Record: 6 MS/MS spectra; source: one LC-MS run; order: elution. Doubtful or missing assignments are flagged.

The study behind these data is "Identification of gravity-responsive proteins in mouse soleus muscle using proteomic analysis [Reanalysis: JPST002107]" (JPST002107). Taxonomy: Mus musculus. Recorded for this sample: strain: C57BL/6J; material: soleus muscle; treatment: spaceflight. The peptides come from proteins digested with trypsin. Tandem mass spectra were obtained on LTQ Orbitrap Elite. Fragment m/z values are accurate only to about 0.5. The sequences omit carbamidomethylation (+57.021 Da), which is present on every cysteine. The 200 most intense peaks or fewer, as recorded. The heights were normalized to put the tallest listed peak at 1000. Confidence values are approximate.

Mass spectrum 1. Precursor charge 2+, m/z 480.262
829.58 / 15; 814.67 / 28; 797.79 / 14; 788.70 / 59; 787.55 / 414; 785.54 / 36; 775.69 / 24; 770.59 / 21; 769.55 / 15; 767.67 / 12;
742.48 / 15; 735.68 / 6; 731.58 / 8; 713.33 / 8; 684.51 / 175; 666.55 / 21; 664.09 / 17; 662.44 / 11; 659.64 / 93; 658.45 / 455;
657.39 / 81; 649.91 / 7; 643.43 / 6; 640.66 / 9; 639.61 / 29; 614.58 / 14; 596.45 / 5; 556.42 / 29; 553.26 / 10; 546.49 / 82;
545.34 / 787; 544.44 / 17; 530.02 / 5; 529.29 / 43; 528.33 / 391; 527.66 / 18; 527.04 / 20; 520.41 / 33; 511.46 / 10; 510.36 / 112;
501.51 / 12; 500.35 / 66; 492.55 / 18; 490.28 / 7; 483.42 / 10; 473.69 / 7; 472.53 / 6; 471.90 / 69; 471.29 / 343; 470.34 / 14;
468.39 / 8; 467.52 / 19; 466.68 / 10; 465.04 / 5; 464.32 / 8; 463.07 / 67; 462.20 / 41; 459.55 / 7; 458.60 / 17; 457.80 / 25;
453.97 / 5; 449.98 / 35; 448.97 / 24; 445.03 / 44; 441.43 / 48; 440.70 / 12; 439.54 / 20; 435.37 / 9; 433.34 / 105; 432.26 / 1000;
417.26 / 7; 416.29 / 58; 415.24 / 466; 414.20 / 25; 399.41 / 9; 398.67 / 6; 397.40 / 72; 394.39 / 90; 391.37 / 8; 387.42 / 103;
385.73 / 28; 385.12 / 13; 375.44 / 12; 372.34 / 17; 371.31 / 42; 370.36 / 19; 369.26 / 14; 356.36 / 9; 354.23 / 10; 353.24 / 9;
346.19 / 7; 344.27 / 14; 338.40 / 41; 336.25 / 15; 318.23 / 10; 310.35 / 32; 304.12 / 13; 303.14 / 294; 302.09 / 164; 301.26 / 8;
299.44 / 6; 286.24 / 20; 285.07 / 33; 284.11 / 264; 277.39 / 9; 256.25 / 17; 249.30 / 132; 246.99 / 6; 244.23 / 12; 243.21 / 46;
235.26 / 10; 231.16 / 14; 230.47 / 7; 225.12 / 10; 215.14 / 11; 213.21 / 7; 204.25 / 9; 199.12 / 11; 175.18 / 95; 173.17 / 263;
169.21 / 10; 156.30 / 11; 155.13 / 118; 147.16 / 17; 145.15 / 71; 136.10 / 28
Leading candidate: ATELIEQR, 0.99
Interpreted peaks:
- 145.15: a2
- 155.13: b2-18
- 173.17: b2
- 175.18: y1
- 284.11: b3-18
- 302.09: b3
- 303.14: y2
- 394.39: y6^2
- 414.20: y3-18
- 415.24: b4
- 416.29: b4 iso1
- 432.26: y3
- 433.34: y3 iso1
- 471.29: parent-18^2
- 500.35: a5
- 510.36: b5-18
- 511.46: b5-18 iso1
- 528.33: b5
- 529.29: b5 iso1
- 545.34: y4
- 546.49: y4 iso1
- 657.39: b6
- 658.45: y5
- 659.64: y5 iso1
- 785.54: b7
- 787.55: y6
- 788.70: y6 iso1

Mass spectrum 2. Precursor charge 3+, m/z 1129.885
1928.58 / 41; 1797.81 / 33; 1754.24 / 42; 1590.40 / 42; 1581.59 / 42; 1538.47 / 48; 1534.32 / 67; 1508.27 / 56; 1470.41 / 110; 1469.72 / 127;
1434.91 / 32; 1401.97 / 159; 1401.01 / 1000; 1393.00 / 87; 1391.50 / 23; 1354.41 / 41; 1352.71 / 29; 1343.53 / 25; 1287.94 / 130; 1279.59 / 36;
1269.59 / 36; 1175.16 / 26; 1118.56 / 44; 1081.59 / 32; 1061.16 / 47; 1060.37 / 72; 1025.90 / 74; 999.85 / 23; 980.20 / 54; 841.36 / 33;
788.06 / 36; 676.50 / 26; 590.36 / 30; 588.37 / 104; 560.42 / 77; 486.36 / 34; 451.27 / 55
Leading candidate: HALEHPEPESEQNGLERPGSGRETPQPIPAQ, 0.90
Interpreted peaks:
- 451.27: b4
- 588.37: b5
- 980.20: y9
- 1025.90: b18^2
- 1118.56: y10-18
- 1287.94: y24^2
- 1391.50: y26-18^2
- 1401.01: y26^2
- 1470.41: a13
- 1538.47: b14-17
- 1590.40: y29^2
- 1797.81: b16

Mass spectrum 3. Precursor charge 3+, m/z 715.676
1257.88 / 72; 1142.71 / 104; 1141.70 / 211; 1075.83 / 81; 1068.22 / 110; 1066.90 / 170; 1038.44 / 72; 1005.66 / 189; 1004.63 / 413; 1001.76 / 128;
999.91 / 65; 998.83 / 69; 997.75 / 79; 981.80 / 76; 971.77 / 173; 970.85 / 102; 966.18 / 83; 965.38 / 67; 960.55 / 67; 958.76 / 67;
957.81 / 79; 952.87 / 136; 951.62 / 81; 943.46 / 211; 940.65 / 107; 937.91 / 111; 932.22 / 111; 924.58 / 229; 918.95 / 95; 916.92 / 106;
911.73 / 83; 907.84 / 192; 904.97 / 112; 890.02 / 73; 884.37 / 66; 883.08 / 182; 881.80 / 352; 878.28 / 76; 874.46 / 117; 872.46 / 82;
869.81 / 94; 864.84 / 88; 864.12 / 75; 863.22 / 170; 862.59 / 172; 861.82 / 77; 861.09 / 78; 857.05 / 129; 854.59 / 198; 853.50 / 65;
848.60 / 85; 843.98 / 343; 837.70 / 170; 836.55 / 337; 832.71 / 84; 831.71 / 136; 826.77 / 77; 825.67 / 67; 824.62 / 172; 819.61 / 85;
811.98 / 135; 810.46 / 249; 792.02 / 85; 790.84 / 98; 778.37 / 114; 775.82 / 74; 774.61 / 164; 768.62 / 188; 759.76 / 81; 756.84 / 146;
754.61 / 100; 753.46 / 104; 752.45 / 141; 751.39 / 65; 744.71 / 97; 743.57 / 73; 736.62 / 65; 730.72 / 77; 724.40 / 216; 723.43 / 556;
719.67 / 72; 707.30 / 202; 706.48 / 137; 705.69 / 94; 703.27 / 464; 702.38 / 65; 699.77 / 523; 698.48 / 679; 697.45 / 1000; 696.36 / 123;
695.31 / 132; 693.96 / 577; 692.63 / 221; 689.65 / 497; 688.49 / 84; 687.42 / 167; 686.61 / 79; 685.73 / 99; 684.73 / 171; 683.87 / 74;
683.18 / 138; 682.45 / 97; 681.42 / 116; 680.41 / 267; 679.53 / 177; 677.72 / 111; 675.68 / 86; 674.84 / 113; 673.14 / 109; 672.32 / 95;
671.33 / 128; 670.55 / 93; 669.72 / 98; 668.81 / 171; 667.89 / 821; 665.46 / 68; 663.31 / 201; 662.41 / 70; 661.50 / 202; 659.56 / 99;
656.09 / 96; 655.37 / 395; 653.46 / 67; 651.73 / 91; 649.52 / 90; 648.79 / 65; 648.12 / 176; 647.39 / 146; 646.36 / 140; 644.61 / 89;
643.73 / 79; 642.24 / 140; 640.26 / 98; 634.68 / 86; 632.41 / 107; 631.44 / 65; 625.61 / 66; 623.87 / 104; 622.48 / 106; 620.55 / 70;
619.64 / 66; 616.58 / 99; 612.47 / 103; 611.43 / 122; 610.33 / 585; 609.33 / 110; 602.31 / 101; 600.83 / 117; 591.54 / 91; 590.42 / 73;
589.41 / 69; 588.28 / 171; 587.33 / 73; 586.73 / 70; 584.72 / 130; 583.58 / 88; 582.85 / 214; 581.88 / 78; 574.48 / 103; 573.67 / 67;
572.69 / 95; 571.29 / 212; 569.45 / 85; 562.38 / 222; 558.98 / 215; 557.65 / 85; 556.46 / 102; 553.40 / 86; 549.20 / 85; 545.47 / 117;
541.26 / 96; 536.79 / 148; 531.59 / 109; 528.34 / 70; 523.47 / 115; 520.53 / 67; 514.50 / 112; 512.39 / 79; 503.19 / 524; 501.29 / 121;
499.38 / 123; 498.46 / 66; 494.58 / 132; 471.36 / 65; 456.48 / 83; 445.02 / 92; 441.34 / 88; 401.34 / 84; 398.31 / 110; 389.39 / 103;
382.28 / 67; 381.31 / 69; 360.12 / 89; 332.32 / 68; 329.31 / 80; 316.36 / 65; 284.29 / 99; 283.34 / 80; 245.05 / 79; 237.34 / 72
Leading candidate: GSPAFLHSPSCPAIISCSEK, 0.99
Interpreted peaks:
- 571.29: b11^2
- 582.85: y10^2
- 610.33: y5
- 611.43: y5 iso1
- 655.37: b13^2
- 667.89: y18^3
- 723.43: y6
- 724.40: y6 iso1
- 768.62: b15^2
- 811.98: b16^2
- 836.55: y7
- 837.70: y7 iso1
- 1004.63: y9
- 1005.66: y9 iso1
- 1141.70: b11
- 1142.71: b11 iso1

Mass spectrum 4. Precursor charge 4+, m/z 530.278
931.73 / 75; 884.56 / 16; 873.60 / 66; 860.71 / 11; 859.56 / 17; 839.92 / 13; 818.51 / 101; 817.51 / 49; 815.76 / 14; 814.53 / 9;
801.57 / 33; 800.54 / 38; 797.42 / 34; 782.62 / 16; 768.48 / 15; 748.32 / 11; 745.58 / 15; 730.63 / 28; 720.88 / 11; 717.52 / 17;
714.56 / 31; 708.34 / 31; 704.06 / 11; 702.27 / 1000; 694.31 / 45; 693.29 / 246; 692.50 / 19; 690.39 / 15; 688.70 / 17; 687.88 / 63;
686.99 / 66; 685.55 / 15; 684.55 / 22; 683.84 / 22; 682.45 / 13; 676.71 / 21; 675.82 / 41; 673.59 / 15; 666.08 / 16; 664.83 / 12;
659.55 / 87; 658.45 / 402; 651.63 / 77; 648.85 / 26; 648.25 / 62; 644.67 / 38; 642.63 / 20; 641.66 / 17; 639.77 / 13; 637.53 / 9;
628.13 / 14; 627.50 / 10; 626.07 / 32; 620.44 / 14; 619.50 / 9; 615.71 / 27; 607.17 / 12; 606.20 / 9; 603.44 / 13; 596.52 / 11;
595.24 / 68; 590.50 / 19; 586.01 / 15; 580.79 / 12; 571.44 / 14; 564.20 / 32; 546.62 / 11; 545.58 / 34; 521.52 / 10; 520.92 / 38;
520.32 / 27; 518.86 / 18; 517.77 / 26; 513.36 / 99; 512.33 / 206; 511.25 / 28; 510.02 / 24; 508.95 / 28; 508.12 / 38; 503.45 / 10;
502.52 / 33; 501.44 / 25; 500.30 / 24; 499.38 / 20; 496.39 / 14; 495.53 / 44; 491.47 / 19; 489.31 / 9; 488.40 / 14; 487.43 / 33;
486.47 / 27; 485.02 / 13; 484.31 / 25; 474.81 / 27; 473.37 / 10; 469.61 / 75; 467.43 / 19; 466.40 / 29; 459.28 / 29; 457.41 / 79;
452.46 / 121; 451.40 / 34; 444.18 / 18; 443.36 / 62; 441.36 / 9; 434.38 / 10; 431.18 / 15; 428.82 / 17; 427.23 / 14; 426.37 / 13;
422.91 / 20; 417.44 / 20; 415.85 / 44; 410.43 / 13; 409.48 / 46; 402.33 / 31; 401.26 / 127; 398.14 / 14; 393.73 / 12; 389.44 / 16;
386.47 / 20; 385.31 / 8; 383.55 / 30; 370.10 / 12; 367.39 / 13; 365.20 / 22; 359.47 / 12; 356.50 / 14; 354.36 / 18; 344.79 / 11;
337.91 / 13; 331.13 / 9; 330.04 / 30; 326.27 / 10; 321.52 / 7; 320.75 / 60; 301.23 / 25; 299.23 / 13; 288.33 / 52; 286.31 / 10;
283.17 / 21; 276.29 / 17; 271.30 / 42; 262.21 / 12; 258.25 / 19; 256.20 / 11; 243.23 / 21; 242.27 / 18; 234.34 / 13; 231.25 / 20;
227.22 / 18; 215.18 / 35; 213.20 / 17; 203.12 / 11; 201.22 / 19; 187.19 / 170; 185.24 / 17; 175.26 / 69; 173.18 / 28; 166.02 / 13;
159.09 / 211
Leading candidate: ISANDFLGSLELQLPDMVR, 0.25; alternatively TAKPFLGSMNQPAAPFSPTR, 0.15
Interpreted peaks (top candidate):
- 173.18: a2
- 175.26: y1
- 520.32: y4
- 818.51: b8

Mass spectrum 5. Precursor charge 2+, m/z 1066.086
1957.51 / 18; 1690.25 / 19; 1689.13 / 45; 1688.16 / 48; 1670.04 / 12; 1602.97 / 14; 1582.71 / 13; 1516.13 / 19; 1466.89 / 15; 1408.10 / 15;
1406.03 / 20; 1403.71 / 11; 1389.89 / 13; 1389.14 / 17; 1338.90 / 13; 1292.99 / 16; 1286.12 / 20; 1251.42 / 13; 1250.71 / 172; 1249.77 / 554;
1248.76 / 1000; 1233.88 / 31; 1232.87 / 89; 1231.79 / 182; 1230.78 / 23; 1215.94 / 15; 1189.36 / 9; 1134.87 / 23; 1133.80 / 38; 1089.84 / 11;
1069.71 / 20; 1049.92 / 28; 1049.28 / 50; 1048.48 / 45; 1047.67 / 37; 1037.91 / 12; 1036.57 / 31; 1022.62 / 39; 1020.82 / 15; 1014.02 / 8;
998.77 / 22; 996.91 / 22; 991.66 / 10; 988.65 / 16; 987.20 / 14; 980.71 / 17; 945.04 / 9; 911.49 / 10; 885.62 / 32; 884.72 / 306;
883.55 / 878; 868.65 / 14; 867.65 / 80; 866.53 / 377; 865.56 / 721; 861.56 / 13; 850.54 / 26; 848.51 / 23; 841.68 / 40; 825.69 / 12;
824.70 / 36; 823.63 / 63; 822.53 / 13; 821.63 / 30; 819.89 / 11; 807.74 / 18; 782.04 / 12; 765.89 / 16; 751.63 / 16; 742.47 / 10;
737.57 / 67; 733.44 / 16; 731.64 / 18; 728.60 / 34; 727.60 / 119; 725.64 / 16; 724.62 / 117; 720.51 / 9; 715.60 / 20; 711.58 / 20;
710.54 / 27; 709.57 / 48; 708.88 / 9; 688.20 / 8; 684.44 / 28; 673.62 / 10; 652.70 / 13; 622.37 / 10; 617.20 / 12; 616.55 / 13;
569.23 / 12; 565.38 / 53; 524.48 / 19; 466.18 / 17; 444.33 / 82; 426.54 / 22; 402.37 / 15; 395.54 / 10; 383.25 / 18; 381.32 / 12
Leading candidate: LITAIGDVVNHDPAVGDRLR, 0.99
Interpreted peaks:
- 426.54: y3-18
- 444.33: y3
- 684.44: b7
- 715.60: y6
- 724.62: y13^2
- 883.55: y8
- 884.72: y8 iso1
- 996.91: b10
- 998.77: y9
- 1133.80: b11
- 1134.87: b11 iso1
- 1230.78: b12-18
- 1231.79: b12-17 or y11-18
- 1248.76: b12
- 1249.77: y11
- 1250.71: y11 iso1
- 1688.16: b17
- 1689.13: b17 iso1

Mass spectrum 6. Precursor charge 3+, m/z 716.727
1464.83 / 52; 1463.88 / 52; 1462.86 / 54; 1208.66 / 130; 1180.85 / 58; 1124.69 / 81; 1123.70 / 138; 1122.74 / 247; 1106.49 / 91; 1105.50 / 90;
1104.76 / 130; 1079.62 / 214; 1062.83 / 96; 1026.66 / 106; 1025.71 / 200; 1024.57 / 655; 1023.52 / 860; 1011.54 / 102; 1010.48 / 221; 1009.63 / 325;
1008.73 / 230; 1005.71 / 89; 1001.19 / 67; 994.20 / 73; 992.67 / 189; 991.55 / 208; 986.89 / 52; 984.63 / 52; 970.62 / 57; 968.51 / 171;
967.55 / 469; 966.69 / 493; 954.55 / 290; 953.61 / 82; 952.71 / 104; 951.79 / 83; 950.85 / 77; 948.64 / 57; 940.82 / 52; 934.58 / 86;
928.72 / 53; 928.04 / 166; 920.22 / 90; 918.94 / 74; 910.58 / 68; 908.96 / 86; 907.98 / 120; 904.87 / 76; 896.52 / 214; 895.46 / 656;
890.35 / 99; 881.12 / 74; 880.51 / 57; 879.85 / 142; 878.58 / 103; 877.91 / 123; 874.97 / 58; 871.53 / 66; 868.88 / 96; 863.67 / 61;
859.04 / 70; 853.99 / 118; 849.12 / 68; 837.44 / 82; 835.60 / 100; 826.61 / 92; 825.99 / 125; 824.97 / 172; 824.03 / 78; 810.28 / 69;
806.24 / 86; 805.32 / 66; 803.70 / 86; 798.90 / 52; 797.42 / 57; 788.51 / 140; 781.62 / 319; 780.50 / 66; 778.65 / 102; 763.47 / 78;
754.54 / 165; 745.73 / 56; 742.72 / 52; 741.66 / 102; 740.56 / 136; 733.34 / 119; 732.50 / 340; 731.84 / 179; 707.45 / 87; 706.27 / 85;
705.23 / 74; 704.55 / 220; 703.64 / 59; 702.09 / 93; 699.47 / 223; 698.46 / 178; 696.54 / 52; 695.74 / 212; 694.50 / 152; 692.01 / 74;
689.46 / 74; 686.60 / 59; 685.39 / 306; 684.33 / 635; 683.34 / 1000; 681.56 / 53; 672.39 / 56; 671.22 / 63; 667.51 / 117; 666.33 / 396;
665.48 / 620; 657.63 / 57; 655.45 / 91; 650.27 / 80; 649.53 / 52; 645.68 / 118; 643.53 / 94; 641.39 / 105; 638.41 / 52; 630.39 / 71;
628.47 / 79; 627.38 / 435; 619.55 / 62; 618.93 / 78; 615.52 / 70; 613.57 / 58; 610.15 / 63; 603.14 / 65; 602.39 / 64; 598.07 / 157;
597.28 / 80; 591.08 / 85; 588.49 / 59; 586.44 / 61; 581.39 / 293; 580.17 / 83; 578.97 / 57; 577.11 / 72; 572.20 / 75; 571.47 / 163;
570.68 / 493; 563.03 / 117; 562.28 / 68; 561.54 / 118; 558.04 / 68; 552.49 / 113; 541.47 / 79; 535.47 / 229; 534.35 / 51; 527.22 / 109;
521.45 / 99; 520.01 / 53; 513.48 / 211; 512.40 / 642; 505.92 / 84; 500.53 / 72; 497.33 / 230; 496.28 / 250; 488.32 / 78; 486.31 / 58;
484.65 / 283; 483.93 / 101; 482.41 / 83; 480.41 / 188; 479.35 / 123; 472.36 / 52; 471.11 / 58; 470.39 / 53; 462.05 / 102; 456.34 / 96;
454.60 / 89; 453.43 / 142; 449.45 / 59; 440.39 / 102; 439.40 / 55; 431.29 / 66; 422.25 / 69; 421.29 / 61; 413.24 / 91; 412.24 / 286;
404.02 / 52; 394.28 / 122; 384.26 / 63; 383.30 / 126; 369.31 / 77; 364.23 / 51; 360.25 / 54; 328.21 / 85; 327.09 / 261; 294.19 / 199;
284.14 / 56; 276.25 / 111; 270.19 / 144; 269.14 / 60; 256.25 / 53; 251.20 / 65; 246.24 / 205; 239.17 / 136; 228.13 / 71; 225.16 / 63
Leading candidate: MHTAVKLNEVIVNKSHEAK, 0.99
Interpreted peaks:
- 251.20: b2-18
- 269.14: b2
- 627.38: y11^2
- 699.47: y6
- 781.62: b7
- 878.58: b8-17
- 890.35: y16^2
- 895.46: b8
- 896.52: b8 iso1
- 940.82: y17^2